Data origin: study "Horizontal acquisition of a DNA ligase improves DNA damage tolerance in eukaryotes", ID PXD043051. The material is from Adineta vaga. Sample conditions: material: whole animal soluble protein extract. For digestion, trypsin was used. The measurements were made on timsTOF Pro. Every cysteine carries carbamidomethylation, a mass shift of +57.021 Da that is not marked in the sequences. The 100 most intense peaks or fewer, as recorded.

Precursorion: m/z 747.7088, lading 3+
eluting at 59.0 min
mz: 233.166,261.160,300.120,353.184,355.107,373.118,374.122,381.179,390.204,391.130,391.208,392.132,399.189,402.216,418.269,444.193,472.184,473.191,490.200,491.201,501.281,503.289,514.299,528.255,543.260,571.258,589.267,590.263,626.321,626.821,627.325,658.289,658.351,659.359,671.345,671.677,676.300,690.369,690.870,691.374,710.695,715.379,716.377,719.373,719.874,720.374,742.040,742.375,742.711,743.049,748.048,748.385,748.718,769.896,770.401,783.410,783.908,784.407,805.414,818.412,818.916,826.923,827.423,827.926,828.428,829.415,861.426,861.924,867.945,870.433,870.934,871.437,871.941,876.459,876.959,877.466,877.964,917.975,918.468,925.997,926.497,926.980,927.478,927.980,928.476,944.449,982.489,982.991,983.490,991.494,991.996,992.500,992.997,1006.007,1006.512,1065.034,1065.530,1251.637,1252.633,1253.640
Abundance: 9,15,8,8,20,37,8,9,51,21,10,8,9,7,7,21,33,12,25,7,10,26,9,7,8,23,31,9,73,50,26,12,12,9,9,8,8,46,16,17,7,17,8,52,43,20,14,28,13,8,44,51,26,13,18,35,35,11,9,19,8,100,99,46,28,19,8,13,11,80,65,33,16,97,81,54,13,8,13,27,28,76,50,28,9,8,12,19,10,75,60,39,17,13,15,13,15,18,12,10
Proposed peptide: ETCVVSWKPPLDNGGAP(+15.99)IER (40%)
Peak labels: 826.923 y15++ | 827.423 y15++ 13C | 876.459 y16++ | 876.959 y16++ 13C | 626.321 y12++ | 877.466 y16++ 13C2 | 626.821 y12++ 13C | 690.369 y13++ | 827.926 y15++ 13C2 | 373.118 b3-H2O | 783.410 y14++ | 783.908 y14++ 13C | 472.184 b4-H2O | 589.267 b5 | 828.428 y15++ 13C3 | 742.375 prec-NH3+++ 13C | 926.497 y17++ 13C | 925.997 y17++ | 627.325 y12++ 13C2 | 490.200 b4 | 571.258 b5-H2O | 391.130 b3 | 829.415 y8 | 818.412 y15-NH3++ | 1251.637 y12 | 691.374 y13++ 13C2 | 715.379 y7 | 690.870 y13++ 13C | 1006.512 y18++ 13C | 742.040 prec-NH3+++ | 742.711 prec-NH3+++ 13C2 | 877.964 y16++ 13C3 | 1006.007 y18++ | 658.351 y6 | 473.191 b4-H2O 13C | 658.289 b6-H2O | 1252.633 y12 13C | 867.945 y16-NH3++ | 784.407 y14++ 13C2 | 1253.640 y12 13C2 | 501.281 int(VSWK) | 659.359 y6 13C | 392.132 b3 13C | 743.049 prec-NH3+++ 13C3 | 818.916 y15-NH3++ 13C | 676.300 b6 | 374.122 b3-H2O 13C | 716.377 y7 13C | 944.449 y9 | 491.201 b4 13C | 402.216 int(SWK)